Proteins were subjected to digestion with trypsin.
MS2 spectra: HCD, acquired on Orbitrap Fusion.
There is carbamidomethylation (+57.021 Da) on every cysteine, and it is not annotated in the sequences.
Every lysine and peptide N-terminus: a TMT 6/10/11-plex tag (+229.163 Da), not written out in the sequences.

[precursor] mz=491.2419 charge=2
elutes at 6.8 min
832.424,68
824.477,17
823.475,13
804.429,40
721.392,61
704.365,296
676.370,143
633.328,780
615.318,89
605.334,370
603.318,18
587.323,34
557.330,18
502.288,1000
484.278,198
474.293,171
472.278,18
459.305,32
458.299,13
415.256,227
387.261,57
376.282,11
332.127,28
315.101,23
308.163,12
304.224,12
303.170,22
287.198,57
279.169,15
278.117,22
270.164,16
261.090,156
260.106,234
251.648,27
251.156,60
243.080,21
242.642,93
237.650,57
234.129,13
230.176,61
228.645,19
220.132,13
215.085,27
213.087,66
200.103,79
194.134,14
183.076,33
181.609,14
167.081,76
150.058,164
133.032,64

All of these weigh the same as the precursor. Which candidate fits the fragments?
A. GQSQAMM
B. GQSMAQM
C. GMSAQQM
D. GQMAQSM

B, that is, GQSMAQM. Matched b and y ions by option: 4 for A, 7 for B, 4 for C and 3 for D.

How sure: high
Fragment ions: y1 150.06 | internal AQ 200.10 | y2-H2O 260.11 | y2-NH3 261.09 | y2 278.12 | b1 287.20 | y3-NH3 332.13 | a2 387.26 | b2 415.26 | a3 474.29 | b3-H2O 484.28 | b3 502.29 | a4 605.33 | b4-H2O 615.32 | b4 633.33 | a5 676.37 | b5 704.37 | a6 804.43 | b6 832.42